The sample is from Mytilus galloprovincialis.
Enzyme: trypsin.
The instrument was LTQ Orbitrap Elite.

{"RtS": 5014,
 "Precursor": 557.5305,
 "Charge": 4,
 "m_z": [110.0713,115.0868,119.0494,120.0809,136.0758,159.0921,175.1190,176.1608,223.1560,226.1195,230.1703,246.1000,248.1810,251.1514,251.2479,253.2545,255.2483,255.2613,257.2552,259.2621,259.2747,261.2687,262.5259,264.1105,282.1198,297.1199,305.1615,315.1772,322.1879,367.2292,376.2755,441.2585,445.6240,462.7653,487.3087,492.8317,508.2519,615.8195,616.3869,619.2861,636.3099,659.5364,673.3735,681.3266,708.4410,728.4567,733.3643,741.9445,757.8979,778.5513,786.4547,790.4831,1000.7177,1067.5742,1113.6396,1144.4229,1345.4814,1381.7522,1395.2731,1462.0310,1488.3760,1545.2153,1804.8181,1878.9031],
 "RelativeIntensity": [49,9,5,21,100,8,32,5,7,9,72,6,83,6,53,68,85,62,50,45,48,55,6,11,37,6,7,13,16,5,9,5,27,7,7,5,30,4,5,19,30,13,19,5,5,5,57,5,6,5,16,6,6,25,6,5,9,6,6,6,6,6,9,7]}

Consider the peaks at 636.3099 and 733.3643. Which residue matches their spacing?
The distance between the peaks is 97.0544, which fits the residue mass of proline (P), 97.0528.

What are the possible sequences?
#1 GSHIK[+229.1629]EADYYTPQGEFR (secure)

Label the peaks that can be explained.
175.1190: y1
322.1879: y2
226.1195: y3²⁺
508.2519: y4
636.3099: y5
733.3643: y6
282.1198: b3
441.2585: b6²⁺
1067.5742: b8
615.8195: b9²⁺
305.1615: y2-NH3
619.2861: y5-NH3
264.1105: b3-H2O
673.3735: int. K[+229.1629]EAD
110.0713: Imm-H
120.0809: Imm-F
136.0758: Imm-Y
230.1703: tag ion

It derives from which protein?
Dolichyl-diphosphooligosaccharide--protein glycosyltransferase subunit STT3A (MGAL_10B015109, A0A8B6H044), residues 982 to 998.

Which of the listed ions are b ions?
b3, b6, b8 and b9.

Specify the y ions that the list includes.
y1, y2, y3, y4, y5 and y6.